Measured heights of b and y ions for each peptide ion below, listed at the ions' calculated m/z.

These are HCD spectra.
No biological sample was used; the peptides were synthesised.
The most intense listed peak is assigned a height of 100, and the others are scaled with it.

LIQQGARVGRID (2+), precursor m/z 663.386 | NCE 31
> 227.175|11 (b2)
> 247.129|5 (y2)
> 355.234|8 (b3)
> 422.243|3 (y8 2+)
> 460.251|12 (y4)
> 486.273|5 (y9 2+)
> 540.314|100 (b5)
> 540.325|100 (b10 2+)
> 550.302|12 (y10 2+)
> 559.320|10 (y5)
> 596.867|31 (b11 2+)
> 606.844|11 (y11 2+)
> 767.452|5 (b7)
> 843.480|3 (y8)
> 923.542|3 (b9)
> 971.538|4 (y9)

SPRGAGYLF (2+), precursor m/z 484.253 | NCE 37
> 166.086|68 (y1)
> 185.092|1 (b2)
> 279.170|7 (y2)
> 341.193|5 (b3)
> 398.215|2 (b4)
> 469.252|2 (b5)
> 526.273|25 (b6)
> 689.337|100 (b7)
> 802.421|16 (b8)

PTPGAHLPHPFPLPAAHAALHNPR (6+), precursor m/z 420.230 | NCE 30
> 136.589|2 (y2 2+)
> 175.119|8 (y1)
> 199.108|20 (b2)
> 262.140|7 (y4 2+)
> 272.172|23 (y2)
> 281.143|7 (b6 2+)
> 303.496|4 (b9 3+)
> 305.835|10 (y8 3+)
> 318.682|2 (y5 2+)
> 329.514|1 (y9 3+)
> 335.847|2 (b10 3+)
> 337.685|3 (b7 2+)
> 354.201|2 (y6 2+)
> 384.870|10 (b11 3+)
> 385.544|33 (y11 3+)
> 386.211|29 (b8 2+)
> 386.215|29 (y3)
> 389.720|8 (y7 2+)
> 417.221|5 (b12 3+)
> 423.239|2 (y12 3+)
> 424.219|2 (b5)
> 454.741|22 (b9 2+)
> 455.590|11 (y13 3+)
> 458.249|23 (y8 2+)
> 487.266|2 (b14 3+)
> 493.768|14 (y9 2+)
> 503.267|2 (b10 2+)
> 504.613|2 (y14 3+)
> 523.274|12 (y4)
> 529.286|15 (y10 2+)
> 561.278|4 (b6)
> 576.801|8 (b11 2+)
> 577.812|100 (y11 2+)
> 634.355|8 (y12 2+)
> 636.358|7 (y5)
> 674.362|4 (b7)
> 681.870|6 (b13 2+)
> 682.881|7 (y13 2+)
> 707.395|13 (y6)
> 778.432|13 (y7)
> 915.491|3 (y8)

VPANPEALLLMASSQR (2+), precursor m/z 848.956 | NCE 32
> 197.128|15 (b2)
> 268.166|10 (b3)
> 303.178|3 (y2)
> 382.208|26 (b4)
> 477.242|7 (y4)
> 548.279|11 (y5)
> 608.304|4 (b6)
> 658.356|6 (y12 2+)
> 679.319|24 (y6)
> 792.403|33 (y7)
> 799.422|14 (y15 2+)
> 905.487|27 (y8)
> 1018.571|29 (y9)
> 1089.609|23 (y10)
> 1218.651|12 (y11)
> 1315.704|100 (y12)
> 1429.747|12 (y13)
> 1500.784|20 (y14)

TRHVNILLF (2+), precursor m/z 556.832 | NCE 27
> 166.086|17 (y1)
> 258.156|1 (b2)
> 279.170|31 (y2)
> 304.667|19 (b5 2+)
> 361.209|100 (b6 2+)
> 392.254|2 (y3)
> 417.751|96 (b7 2+)
> 474.293|39 (b8 2+)
> 494.283|6 (b4)
> 608.326|11 (b5)
> 721.410|42 (b6)
> 834.494|79 (b7)
> 855.509|1 (y7)
> 947.578|15 (b8)

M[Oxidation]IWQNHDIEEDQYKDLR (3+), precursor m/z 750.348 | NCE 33
> 175.119|19 (y1)
> 261.127|13 (b2)
> 288.203|100 (y2)
> 403.230|13 (y3)
> 447.206|8 (b3)
> 531.325|10 (y4)
> 533.762|4 (y8 2+)
> 575.265|4 (b4)
> 694.388|13 (y5)
> 712.339|3 (y11 2+)
> 780.868|5 (y12 2+)
> 822.447|14 (y6)
> 837.890|8 (y13 2+)
> 901.919|2 (y14 2+)
> 937.474|14 (y7)
> 941.393|4 (b7)
> 994.958|18 (y15 2+)
> 1051.500|3 (y16 2+)
> 1066.516|14 (y8)
> 1195.559|16 (y9)
> 1308.643|10 (y10)
> 1423.670|5 (y11)
> 1560.729|3 (y12)

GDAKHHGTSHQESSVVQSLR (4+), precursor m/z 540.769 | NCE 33
> 173.056|3 (b2)
> 175.119|14 (y1)
> 188.121|1 (y3 2+)
> 244.093|1 (b3)
> 252.150|2 (y4 2+)
> 288.203|5 (y2)
> 301.685|8 (y5 2+)
> 323.656|3 (b6 2+)
> 343.493|1 (b10 3+)
> 351.219|1 (y6 2+)
> 352.167|2 (b7 2+)
> 372.188|2 (b4)
> 375.235|48 (y3)
> 386.180|9 (b11 3+)
> 429.194|19 (b12 3+)
> 446.207|2 (b9 2+)
> 458.204|13 (b13 3+)
> 487.215|7 (b14 3+)
> 503.294|100 (y4)
> 509.247|4 (b5)
> 514.736|16 (b10 2+)
> 520.238|2 (b15 3+)
> 551.276|2 (y15 3+)
> 578.766|10 (b11 2+)
> 596.963|1 (y16 3+)
> 602.362|59 (y5)
> 639.661|1 (y17 3+)
> 643.287|10 (b12 2+)
> 646.306|4 (b6)
> 663.340|3 (y18 3+)
> 686.803|8 (b13 2+)
> 701.430|10 (y6)
> 703.327|2 (b7)
> 729.371|1 (y13 2+)
> 730.319|28 (b14 2+)
> 757.882|5 (y14 2+)
> 779.853|20 (b15 2+)
> 788.462|9 (y7)
> 826.411|1 (y15 2+)
> 829.388|4 (b16 2+)
> 875.495|12 (y8)
> 891.407|1 (b9)
> 1004.537|4 (y9)
> 1028.466|1 (b10)
> 1132.596|1 (y10)